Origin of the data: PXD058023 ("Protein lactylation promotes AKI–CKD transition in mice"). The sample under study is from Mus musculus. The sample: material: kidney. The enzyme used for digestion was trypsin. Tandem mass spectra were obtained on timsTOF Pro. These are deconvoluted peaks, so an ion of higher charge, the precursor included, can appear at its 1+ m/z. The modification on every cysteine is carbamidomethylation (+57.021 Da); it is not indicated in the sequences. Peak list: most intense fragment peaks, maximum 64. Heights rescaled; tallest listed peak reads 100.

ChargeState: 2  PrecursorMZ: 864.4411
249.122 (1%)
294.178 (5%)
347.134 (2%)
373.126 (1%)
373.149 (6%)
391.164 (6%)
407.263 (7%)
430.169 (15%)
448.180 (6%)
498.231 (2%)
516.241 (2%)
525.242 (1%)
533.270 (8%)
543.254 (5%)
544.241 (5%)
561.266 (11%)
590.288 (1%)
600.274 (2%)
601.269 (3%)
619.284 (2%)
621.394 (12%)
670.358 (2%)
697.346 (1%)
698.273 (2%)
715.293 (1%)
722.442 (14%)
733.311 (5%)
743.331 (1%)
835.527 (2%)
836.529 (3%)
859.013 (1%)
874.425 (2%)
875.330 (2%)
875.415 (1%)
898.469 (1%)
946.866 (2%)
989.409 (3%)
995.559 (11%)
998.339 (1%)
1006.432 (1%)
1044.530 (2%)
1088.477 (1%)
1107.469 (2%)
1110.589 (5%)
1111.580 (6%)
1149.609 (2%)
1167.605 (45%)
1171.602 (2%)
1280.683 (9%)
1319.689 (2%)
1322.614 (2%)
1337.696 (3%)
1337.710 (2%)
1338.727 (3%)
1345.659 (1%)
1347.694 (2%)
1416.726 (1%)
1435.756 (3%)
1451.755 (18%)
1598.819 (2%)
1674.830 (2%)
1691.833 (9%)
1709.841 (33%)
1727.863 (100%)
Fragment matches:
- 294.178: y2 +FK
- 407.263: y3 +I
- 621.394: y4 +K(+86.04)
- 722.442: y5 +T
- 835.527: y6 +L
- 995.559: y7 +C
- 1110.589: y8 +D
- 1167.605: y9 +G
- 1280.683: y10 +L
- 1337.710: y11 +G
- 1451.755: y12 +N
- 1598.819: y13 +F
- 391.164: b3 +EFN
- 448.180: b4 +G
- 561.266: b5 +L
- 733.311: b7 +GD
- 1006.432: b9 +CL
- 1107.469: b10 +T
- 1149.609: y9-18
- 1319.689: y11-18
- 373.149: b3-18
- 430.169: b4-18
- 543.254: b5-18
- 544.241: b5-17
- 600.274: b6-18
- 601.269: b6-17
- 715.293: b7-18
- 875.330: b8-18
- 989.409: b9-17
- 249.122: a2
- 533.270: a5
- 1727.863: p
Candidates: {"EFNGLGDCLTK(+86.04)IFK": 0.90}
Calculated mass: 1726.8600 Da; Mass error: +4.4 ppm; Matched intensity: 76%; Bonds covered: 12 of 13; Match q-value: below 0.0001; Protein: ADP/ATP translocase 1 (Slc25a4, P48962); Protein positions: 153-166; Organism: Mus musculus; Precursor neutral mass: 1726.868 Da; Stretches of unproven order: F13-K14